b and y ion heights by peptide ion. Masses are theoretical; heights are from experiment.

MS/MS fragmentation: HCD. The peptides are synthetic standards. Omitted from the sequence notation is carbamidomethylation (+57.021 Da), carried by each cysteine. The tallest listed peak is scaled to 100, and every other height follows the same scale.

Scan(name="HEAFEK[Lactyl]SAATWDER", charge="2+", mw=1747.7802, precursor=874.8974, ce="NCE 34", mz=np.array([175.119,267.109,304.162,338.146,419.188,485.214,605.268,614.257,706.315,706.328,777.353,814.373,848.390,935.422,1043.479,1135.538,1144.527,1264.580,1411.649,1445.633,1482.686,1611.729]), intensity=np.array([44,100,81,27,6,15,7,13,9,9,23,11,16,43,4,41,5,33,38,6,93,34]), label=["y1","b2","y2","b3","y3","b4","y4","b5","y5","y11²⁺","y6","b6","y7","y8","b9","y9","b10","y10","y11","b12","y12","y13"])

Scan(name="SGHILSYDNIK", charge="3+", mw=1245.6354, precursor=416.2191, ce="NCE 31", mz=np.array([145.061,147.113,260.197,282.120,298.164,326.669,370.185,374.240,395.204,489.267,508.288,551.798,580.309,595.320,652.330,739.362,758.383,852.446,873.410,965.530]), intensity=np.array([12,58,12,82,3,16,7,49,63,100,32,4,5,20,50,34,3,4,3,8]), label=["b2","y1","y2","b3","b6²⁺","y5²⁺","y6²⁺","y3","b4","y4","b5","y9²⁺","y10²⁺","b6","y5","y6","b7","y7","b8","y8"])

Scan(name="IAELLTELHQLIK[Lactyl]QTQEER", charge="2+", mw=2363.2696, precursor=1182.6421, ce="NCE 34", mz=np.array([175.119,185.128,314.171,427.255,540.339,662.310,770.429,790.369,990.485,1090.582,1103.569,1148.631,1216.653,1344.712,1481.771,1594.855,1723.897,1824.945]), intensity=np.array([100,35,56,23,45,27,12,13,48,14,34,26,49,52,71,27,26,20]), label=["y1","b2","b3","b4","b5","y5","b7","y6","y7","y17²⁺","y8","b10","y9","y10","y11","y12","y13","y14"])

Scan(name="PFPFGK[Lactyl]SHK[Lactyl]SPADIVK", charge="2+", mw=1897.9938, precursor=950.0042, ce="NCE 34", mz=np.array([147.113,245.128,246.181,359.265,474.292,642.382,705.883,729.414,746.387,770.875,827.417,827.944,901.478,929.530,1066.589,1153.621,1170.594,1257.626,1410.759,1540.743,1557.827,1654.880]), intensity=np.array([26,41,28,18,8,22,15,21,4,30,6,100,18,13,17,28,5,10,33,11,11,24]), label=["y1","b2","y2","y3","y4","y6","y12²⁺","y7","b6","b13²⁺","b14²⁺","y14²⁺","y15²⁺","y8","y9","y10","b9","b10","y12","b13","y13","y14"])

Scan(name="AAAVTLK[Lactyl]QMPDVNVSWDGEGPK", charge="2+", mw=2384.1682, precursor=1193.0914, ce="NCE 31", mz=np.array([143.081,147.113,214.119,244.166,301.187,313.187,414.235,430.230,487.251,527.319,602.278,706.366,727.435,765.848,788.357,855.493,875.389,929.936,974.458,978.480,986.534,1088.501,1157.573,1187.569,1198.614,1302.596,1399.649,1510.793,1530.689,1658.748,1858.864,1898.932,1971.948]), intensity=np.array([6,3,21,2,10,13,11,1,22,13,16,1,20,2,8,20,15,2,4,1,12,17,1,9,1,3,100,1,21,7,6,1,1]), label=["b2","y1","b3","y2","y3","b4","b5","y4","y5","b6","y6","b13²⁺","b7","y14²⁺","y7","b8","y8","y16²⁺","y9","b18²⁺","b9","y10","y21²⁺","y11","b11","y12","y13","b14","y14","y15","y16","b17","y17"])

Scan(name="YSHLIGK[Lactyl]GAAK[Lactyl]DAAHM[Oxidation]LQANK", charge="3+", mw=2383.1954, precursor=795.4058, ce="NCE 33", mz=np.array([147.113,261.156,332.193,388.162,501.246,573.336,614.330,871.467,885.944,942.486,999.526,1114.531,1385.684,1385.706]), intensity=np.array([57,35,38,100,74,17,56,24,34,22,20,22,18,18]), label=["y1","y2","y3","b3","b4","y5","b5","b7","y16²⁺","y17²⁺","b9","y10","y12","b12"])

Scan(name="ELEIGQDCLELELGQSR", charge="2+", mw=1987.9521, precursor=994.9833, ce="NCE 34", mz=np.array([175.119,243.134,262.151,372.177,390.210,447.231,560.315,689.358,802.442,931.484,1044.568,1058.482,1204.599,1319.626,1447.685,1504.706,1617.790,1746.833]), intensity=np.array([49,58,11,40,6,48,52,37,48,45,32,7,51,76,15,100,17,6]), label=["y1","b2","y2","b3","y3","y4","y5","y6","y7","y8","y9","b9","y10","y11","y12","y13","y14","y15"])

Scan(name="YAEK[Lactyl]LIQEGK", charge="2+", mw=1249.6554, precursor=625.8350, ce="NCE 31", mz=np.array([147.113,204.134,235.108,333.177,344.205,364.150,395.721,461.235,508.785,544.303,564.266,574.320,677.350,687.404,790.435,887.520,918.493,1016.562,1047.536,1087.599,1104.557]), intensity=np.array([22,57,100,42,1,17,1,64,8,4,21,84,16,83,6,45,1,62,1,28,1]), label=["y1","y2","b2","y3","y6²⁺","b3","b6²⁺","y4","y8²⁺","y9²⁺","b4","y5","b5","y6","b6","y7","b7","y8","b8","y9","b9"])